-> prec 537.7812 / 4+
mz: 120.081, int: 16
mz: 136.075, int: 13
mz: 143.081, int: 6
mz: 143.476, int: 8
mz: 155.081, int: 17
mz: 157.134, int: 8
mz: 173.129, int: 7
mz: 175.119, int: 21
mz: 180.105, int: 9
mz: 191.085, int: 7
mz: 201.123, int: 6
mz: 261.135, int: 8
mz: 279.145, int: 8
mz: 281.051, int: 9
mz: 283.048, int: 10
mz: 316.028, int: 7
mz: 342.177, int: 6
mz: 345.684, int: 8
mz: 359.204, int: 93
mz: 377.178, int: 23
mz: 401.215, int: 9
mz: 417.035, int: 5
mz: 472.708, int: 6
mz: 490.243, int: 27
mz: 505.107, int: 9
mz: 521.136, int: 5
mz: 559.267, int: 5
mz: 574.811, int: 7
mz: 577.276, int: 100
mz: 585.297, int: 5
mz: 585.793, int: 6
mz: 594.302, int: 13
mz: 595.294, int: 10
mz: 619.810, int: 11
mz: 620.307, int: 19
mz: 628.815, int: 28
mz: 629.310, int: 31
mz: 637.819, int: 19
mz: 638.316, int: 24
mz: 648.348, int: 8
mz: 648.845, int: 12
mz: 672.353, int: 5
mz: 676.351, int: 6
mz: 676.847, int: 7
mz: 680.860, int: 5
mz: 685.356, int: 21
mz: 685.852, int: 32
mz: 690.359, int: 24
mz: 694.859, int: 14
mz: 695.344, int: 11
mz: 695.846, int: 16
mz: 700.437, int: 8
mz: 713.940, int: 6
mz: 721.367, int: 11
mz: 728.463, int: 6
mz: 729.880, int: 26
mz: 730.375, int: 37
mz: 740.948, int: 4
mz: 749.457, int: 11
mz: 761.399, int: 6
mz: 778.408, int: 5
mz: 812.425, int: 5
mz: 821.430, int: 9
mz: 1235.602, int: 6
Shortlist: {"(ac)-VHINGC(cam)HTLLSLALSMPSR": "90%"}
Modifications: acetylation on the N-terminus and carbamidomethylation on C6; Chemical formula: C92H154N28O27S2; Mass error: -1.1 ppm; Explained intensity: 65%; Cleavages seen: 9 of 18; Organism: Caenorhabditis elegans; Neutral mass: 2147.096 Da; Order not fixed by the main ion series: V1-H2, I3-L10, P17-S18
What each peak is:
mz,ion
173.129,int. LS-CO
175.119,y1+
180.105,y3++
201.123,int. LS
261.135,b2-H2O+
279.145,b2+
342.177,y3-NH3+
345.684,y6++
359.204,y3+
472.708,b8-NH3++
490.243,y4+
559.267,y5-H2O+
577.276,y5+
585.297,b10-H2O++
585.793,b10-NH3++
594.302,b10++
628.815,b11-H2O++
629.310,b11-NH3++
637.819,b11++
638.316,b11++ 13C
672.353,y6-H2O+
685.356,b12-H2O++
685.852,b12-NH3++
690.359,y6+
721.367,b13-NH3++
729.880,b13++
730.375,b13++ 13C
761.399,y7+
821.430,b15-NH3++

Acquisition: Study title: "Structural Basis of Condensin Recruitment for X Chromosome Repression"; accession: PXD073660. Species of origin: Caenorhabditis elegans. The sample: treatment: BS3 cross-linking; dose: 0.5 mM BS3; extract: in-gel trypsin digest of cross-linked bands. Proteins were subjected to digestion with trypsin. Instrument: Orbitrap Ascend.